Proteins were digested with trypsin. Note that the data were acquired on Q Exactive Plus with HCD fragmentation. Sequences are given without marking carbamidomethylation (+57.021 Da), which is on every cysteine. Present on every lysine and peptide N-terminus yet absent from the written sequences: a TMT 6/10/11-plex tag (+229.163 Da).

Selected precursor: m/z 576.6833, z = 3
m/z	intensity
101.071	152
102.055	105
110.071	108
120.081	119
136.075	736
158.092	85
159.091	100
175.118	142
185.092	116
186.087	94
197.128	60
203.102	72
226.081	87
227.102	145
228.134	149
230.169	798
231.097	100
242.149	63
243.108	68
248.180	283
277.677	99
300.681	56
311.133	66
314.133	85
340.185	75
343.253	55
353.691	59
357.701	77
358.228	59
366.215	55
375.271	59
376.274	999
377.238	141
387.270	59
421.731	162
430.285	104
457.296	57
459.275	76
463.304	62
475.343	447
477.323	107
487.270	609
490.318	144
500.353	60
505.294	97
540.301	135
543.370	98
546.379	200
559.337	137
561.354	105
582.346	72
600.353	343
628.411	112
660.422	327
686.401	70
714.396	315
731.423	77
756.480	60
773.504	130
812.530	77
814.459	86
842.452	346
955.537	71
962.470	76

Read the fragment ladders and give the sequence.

The precursor at m/z 576.6833 with charge 3+ has a neutral mass of 1727.028 Da.

We read the y series from the C-terminus, starting from water plus a proton (19.018):
y1 376.274: +357.256 = K(+229.16)
y2 475.343: +99.069 = V
y3 546.379: +71.036 = A
y4 660.422: +114.043 = N
y5 773.504: +113.082 = L/I
From the final y ion to the whole peptide (MH+): 954.53 = an unread stretch

b ions in order from the N-terminus, measured from a proton (1.007):
b? 358.228: +357.221 = possibly Q, or A + G, after taking off the terminal +229.16
b? 487.270: +129.042 = E
b? 600.353: +113.083 = L/I
b? 714.396: +114.043 = N
b? 842.452: +128.056 = Q
b? 955.537: +113.085 = L/I

So far the sequence reads {357.221}ELNQLLNAVK, with masses in place of the unread parts. L stands for leucine or isoleucine, which have the same mass.

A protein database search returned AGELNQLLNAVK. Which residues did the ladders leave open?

- [+229.1629]-AG: calculated 357.222, observed 357.221
The peptide's calculated mass is 1727.035 Da.

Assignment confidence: 99%
Fragment assignments:
101.071  imm(Q)
102.055  imm(E)
230.169  tag ion
358.228  b2
376.274  y1
459.275  a3
475.343  y2
487.270  b3
546.379  y3
582.346  b4-H2O
600.353  b4
660.422  y4
686.401  a5
714.396  b5
756.480  y5-NH3
773.504  y5
814.459  a6
842.452  b6
955.537  b7